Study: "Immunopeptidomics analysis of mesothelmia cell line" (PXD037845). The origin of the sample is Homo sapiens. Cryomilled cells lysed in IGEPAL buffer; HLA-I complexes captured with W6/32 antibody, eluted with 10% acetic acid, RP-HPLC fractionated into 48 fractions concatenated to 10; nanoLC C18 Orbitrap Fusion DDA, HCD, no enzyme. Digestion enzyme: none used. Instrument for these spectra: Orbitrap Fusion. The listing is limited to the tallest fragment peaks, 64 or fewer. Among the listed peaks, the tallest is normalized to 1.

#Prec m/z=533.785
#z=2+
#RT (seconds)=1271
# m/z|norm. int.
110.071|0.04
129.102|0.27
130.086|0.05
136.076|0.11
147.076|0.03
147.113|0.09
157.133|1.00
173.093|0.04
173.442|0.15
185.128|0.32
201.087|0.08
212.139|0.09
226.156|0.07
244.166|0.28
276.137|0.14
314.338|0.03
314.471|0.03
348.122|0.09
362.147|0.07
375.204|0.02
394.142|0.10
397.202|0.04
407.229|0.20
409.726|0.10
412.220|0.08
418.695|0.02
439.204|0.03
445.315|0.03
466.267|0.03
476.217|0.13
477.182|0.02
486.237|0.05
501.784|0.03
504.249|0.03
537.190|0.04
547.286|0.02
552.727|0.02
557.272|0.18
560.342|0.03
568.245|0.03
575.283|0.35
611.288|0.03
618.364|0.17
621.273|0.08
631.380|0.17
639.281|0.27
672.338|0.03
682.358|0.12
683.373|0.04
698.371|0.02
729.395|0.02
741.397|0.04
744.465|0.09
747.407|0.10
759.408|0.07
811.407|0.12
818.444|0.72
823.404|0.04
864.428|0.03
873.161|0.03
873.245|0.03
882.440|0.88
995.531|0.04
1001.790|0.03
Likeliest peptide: AIAEM(ox)KYPK
Estimated confidence: confident
Mods: oxidation on M5; Chemical formula: C48H79N11O14S; Cleavages seen: 7 of 8; Protein match: Lysine-specific demethylase 2B (KDM2B, Q8NHM5); Residues: 217-225; Neutral mass: 1065.555 Da; Order not shown by the fragments: M5-K6
Fragment assignments:
157.133	a2+
882.440	y7+
818.444	y7-CH4SO+
185.128	b2+
244.166	y2+
129.102	y1-H2O+
407.229	y3+
618.364	y5-CH4SO+
276.137	int(M(ox)K)
476.217	int(AEM(ox)K)
811.407	y6+
682.358	y5+
136.076	imm. Y
747.407	y6-CH4SO+
348.122	int(AEM(ox))
147.113	y1+
201.087	int(AE)
226.156	y2-H2O+
759.408	b7-CH4SO+
130.086	y1-NH3+
173.093	int(AE-CO)
995.531	y8+
823.404	b7+
397.202	y6-H2O++
501.784	parent-CH4SO++
439.204	int(M(ox)KY)
568.245	int(EM(ox)KY)
864.428	y7-H2O+
Likely interfering peptide: SSM(ox)IADAVKK (2+), giving y4+ 445.315, y5+ 560.342, y6+ 631.380, y7+ 744.465